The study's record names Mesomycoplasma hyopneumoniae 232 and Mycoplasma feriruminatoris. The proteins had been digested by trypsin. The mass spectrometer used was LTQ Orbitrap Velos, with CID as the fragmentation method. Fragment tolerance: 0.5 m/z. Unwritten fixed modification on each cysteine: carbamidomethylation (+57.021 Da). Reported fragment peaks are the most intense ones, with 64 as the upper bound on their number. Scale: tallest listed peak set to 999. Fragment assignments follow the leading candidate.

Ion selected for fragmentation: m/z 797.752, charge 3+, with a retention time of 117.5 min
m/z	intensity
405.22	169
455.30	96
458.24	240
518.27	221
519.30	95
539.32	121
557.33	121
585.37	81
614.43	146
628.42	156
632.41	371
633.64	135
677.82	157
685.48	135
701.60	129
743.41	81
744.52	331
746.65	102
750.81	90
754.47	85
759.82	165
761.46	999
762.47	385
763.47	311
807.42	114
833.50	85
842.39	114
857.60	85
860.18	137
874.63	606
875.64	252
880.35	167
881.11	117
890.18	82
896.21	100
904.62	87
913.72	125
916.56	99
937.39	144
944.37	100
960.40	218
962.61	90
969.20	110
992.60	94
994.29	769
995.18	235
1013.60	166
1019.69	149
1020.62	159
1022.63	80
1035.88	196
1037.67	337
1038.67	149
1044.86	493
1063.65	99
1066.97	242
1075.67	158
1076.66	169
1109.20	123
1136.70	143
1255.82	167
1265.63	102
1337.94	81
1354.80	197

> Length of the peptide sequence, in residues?
It has 20 residues.

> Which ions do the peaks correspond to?
y3 405.22
y4 518.27
y5 632.41
y6 761.46
y7 874.63
y8 1037.67
y9 1136.70
y10 1265.63
y15^2 904.62
y16^2 969.20
y18^2 1075.67
b4 455.30
b6 685.48
b9 1013.60
b11 1255.82
b11^2 628.42
b12 1354.80
b13^2 759.82
b17^2 994.29
b18^2 1044.86
b19^2 1109.20
y5-18 614.43
y6-18 743.41
y8-18 1019.69
y8-17 1020.62
y7-17 or a8 857.60
y4+i 519.30
y6+i 762.47
y7+i 875.64
y8+i 1038.67

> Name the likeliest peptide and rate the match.
1) IQNVETISQLEVYLENLTER: 99%

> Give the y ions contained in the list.
y3, y4, y5, y6, y7, y8, y9, y10, y15, y16 and y18.

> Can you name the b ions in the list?
b4, b6, b9, b11, b12, b13, b17, b18 and b19.

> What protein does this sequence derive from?
Trigger factor (tig, Q601G9, Mesomycoplasma hyopneumoniae), residues 260 to 279.